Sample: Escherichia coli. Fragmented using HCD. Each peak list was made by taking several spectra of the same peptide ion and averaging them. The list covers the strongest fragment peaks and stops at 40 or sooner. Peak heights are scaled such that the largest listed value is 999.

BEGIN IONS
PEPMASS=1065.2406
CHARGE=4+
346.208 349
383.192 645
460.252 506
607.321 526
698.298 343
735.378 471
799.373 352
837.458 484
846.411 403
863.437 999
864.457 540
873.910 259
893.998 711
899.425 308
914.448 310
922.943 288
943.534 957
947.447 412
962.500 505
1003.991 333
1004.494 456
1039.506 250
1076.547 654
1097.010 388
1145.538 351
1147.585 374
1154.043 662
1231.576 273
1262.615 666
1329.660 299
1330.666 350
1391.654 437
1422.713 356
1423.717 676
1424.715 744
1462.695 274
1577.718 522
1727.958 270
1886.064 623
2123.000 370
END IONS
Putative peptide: [Acetyl]-TM[Oxidation]YATLEEAIDAAREEFLADN[Deamidated]PGIDAEDANVQQFNAQK
Assignment confidence: highly likely
Modifications: acetylation on the N-terminus, oxidation on M2 and deamidation on N21
Molecular formula: C182H277N47O69S
Explained intensity: 41%
Order not fixed by the main ion series: T1-N21, P22-I24, A36-K38
Peak labels: y3 (346.21); int N[Deamidated]PGI (383.19); y4 (460.25); y5 (607.32); y6 (735.38); y7-17 (846.41); y7 (863.44); y17(2+) (922.94); y8 (962.50); y9 (1076.55); y10 (1147.59); y11 (1262.62); y12 (1391.65); y13 (1462.70); y14 (1577.72)